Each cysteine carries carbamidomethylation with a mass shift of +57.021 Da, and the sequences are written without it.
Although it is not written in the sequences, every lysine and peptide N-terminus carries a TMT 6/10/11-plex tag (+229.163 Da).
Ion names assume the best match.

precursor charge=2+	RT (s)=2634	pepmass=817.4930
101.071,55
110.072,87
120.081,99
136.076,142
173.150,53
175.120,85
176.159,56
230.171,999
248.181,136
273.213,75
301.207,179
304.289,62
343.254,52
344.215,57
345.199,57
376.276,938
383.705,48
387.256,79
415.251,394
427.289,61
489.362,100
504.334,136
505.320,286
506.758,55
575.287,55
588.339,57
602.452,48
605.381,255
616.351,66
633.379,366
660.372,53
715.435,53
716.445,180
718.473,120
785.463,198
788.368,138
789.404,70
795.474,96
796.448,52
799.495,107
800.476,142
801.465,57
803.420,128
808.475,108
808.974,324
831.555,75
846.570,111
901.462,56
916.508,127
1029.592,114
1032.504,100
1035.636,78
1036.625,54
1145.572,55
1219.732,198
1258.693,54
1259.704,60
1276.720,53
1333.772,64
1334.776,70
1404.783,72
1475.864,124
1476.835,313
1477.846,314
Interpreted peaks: {"376.276": "y1 +K", "504.334": "y2 +Q", "605.381": "y3 +T", "718.473": "y4 +L", "831.555": "y5 +L", "1035.636": "y7 +GF", "1219.732": "y9 +PS", "1333.772": "y10 +N", "301.207": "b1 +A", "415.251": "b2 +N", "803.420": "b6", "916.508": "b7 +L", "1029.592": "b8 +L", "1258.693": "b10 +TQ", "273.213": "a1", "387.256": "a2", "808.475": "parent-H2O++", "808.974": "parent-NH3++", "101.071": "imm(Q)", "120.081": "imm(F)", "230.171": "intact tag", "1259.704": "b10 isotope", "1334.776": "y10 isotope"}
Peptide call: ANPSGFLLTQK
Estimated confidence: high, 99%
Mods: only the fixed ones; Chemical formula: C69[13C]8H126N16[15N]2O20; Monoisotopic mass: 1632.9605 Da; Precursor error: +6.7 ppm; Backbone bonds with an ion: 8 of 10; Measured neutral mass: 1632.971 Da

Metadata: The sample was taken from Rattus norvegicus. Experimental condition: material: adenohypophysis; multiplexed conditions: negative control and GnRH (gonadorelin) treated. Digestion: trypsin. The spectra come from Q Exactive HF, and fragmentation was by HCD.